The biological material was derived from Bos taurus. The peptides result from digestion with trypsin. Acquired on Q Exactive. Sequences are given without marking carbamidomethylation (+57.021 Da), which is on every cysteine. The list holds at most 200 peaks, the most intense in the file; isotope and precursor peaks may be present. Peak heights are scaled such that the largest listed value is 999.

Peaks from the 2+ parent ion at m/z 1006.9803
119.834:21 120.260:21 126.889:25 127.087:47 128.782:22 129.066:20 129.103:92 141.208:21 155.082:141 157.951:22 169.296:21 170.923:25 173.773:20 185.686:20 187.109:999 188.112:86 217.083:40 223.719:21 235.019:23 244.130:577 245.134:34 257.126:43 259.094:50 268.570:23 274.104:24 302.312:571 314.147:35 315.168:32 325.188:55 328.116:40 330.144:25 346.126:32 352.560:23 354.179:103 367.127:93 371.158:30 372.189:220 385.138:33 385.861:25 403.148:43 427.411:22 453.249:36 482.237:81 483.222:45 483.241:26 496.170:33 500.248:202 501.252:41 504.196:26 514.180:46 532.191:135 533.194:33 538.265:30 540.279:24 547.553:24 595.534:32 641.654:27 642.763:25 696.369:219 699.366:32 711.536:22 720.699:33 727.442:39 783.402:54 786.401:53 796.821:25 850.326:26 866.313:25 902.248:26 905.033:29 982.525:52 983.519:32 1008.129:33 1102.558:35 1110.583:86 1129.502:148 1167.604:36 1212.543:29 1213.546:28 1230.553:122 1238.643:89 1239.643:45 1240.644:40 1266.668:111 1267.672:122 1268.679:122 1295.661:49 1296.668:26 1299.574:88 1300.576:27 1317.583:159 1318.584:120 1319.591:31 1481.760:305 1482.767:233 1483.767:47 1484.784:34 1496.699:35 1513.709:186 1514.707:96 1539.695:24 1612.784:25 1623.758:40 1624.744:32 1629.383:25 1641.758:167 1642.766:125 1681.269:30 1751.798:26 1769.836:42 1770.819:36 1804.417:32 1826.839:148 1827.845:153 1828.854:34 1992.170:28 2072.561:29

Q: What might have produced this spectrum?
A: EGSEEPSGEKVTSPVQGAGPA
Probability correct: 99%

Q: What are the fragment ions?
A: {"127.09": "internal GP-CO", "129.07": "internal GA", "155.08": "internal GP", "187.11": "y(2)", "188.11": "y(2) isotope", "217.08": "internal SE", "244.13": "y(3)", "245.13": "y(3) isotope", "257.13": "internal QGA", "259.09": "internal EE", "274.10": "b(3)", "314.15": "internal QGAG", "315.17": "y(4)", "325.19": "internal PVQ", "328.12": "internal SEE-H2O", "346.13": "internal SEE", "371.16": "internal EPSG", "372.19": "y(5)", "385.14": "b(4)-H2O", "403.15": "b(4)", "453.25": "internal PVQGA", "483.22": "y(6)-NH3", "500.25": "y(6)", "501.25": "y(6) isotope", "504.20": "a(5)", "514.18": "b(5)-H2O", "532.19": "b(5)", "533.19": "b(5) isotope", "696.37": "y(8)", "783.40": "y(9)", "1129.50": "b(11)", "1212.54": "b(12)-H2O", "1213.55": "b(12)-H2O isotope", "1230.55": "b(12)", "1299.57": "b(13)-H2O", "1300.58": "b(13)-H2O isotope", "1317.58": "b(13)", "1318.58": "b(13) isotope", "1319.59": "b(13) 2nd isotope", "1481.76": "y(16)", "1482.77": "y(16) isotope", "1483.77": "y(16) 2nd isotope", "1513.71": "b(15)", "1514.71": "b(15) isotope", "1623.76": "b(16)-H2O", "1641.76": "b(16)", "1642.77": "b(16) isotope", "1769.84": "b(18)", "1826.84": "b(19)", "1827.85": "b(19) isotope", "1828.85": "b(19) 2nd isotope"}

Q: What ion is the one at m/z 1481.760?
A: m/z 1481.760 corresponds to y(16), i.e. the last 16 residues (PSGEKVTSPVQGAGPA), charge 1+.

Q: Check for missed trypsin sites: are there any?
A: It contains 1, located after K10.

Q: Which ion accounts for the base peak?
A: The signal at m/z 187.109 corresponds to y(2), namely the last 2 residues (PA), charge 1+.